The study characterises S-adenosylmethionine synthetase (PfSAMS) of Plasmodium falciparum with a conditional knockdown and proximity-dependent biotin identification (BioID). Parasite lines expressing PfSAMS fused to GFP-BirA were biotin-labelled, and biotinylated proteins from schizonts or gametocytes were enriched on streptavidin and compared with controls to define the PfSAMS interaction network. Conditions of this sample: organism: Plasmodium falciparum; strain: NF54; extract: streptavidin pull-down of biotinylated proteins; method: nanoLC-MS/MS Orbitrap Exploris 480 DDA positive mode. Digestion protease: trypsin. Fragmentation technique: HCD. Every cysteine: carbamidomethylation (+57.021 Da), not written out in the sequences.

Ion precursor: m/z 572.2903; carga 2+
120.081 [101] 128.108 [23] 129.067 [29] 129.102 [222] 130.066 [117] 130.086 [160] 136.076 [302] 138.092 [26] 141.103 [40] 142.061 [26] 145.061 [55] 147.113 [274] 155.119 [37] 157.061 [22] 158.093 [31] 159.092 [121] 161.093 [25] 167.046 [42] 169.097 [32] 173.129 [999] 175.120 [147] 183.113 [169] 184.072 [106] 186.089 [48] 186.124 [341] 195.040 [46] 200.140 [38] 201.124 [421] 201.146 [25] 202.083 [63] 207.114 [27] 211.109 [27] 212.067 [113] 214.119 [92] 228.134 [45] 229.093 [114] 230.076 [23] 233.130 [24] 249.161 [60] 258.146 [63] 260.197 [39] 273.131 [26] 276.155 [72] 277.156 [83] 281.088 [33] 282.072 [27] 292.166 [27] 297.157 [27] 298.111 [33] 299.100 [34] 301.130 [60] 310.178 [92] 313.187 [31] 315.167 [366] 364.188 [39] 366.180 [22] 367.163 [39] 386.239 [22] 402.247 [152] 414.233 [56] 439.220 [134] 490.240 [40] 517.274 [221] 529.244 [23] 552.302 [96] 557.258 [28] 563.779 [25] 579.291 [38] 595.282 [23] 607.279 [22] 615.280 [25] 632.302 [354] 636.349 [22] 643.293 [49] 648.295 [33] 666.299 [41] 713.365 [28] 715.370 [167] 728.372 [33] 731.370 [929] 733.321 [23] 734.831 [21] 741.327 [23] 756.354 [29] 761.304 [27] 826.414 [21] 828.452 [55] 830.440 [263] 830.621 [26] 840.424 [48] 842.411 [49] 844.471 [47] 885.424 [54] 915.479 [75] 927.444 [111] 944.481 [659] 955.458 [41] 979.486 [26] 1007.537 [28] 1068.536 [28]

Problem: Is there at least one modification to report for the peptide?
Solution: None to report.

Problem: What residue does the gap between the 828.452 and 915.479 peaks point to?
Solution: The separation is 87.027, consistent with serine (S) at residue mass 87.032.

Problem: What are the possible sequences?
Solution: NNSLYLYEK
Assignment confidence: 0.99
Next best: nothing close

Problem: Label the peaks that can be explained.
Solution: 136.076 [imm(Y)] | 147.113 [y1] | 129.102 [y1-H2O] | 715.370 [y5] | 130.086 [y1-NH3] | 439.220 [y3] | 229.093 [b2] | 212.067 [b2-NH3] | 552.302 [y4] | 915.479 [y7] | 276.155 [y2] | 258.146 [y2-H2O] | 828.452 [y6] | 299.100 [b3-NH3] | 298.111 [b3-H2O] | 563.779 [precursor-NH3²⁺]

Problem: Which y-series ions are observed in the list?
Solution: y1, y2, y3, y4, y5, y6 and y7.